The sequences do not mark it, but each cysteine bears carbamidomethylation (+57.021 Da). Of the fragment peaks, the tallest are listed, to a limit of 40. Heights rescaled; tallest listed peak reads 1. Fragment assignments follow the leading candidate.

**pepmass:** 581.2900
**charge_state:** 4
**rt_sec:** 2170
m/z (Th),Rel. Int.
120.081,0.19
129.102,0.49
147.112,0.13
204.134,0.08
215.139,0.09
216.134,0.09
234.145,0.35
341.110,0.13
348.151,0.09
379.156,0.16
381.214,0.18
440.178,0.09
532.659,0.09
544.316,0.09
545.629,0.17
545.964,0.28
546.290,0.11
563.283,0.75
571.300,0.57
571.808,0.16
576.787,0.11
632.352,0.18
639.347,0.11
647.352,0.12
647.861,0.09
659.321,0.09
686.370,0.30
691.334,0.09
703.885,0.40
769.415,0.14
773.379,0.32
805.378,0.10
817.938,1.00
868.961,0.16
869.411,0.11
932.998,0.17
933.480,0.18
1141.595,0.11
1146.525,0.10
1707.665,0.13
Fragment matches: {"y14++": 817.938, "a2": 129.102, "y12++": 703.885, "y14+++ 13C": 545.964, "y5": 632.352, "y14+++": 545.629, "y13++": 769.415, "y1": 147.112, "y11++": 647.352, "precursor-H2O++++": 576.787, "b5-H2O": 440.178, "y2": 204.134}
Putative peptide: VGN(deam)GEETPMIGDKVYVHYKGK, 0.90
Modifications: deamidation on N3 | Elemental formula: C103H160N26O33S | Monoisotopic mass: 2321.1362 Da | Error: -2.3 ppm | Explained intensity: 39% | Bond coverage: 7 of 20 | Protein: Peptidyl-prolyl cis-trans isomerase FKBP5 (FKBP5, Q13451) | Species: Homo sapiens | Neutral mass: 2321.131 Da | Order taken from the database: V1-T7, G11-V16, H17-K19

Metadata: The sample was obtained from Homo sapiens. Protease used: trypsin. Dissociation method: HCD.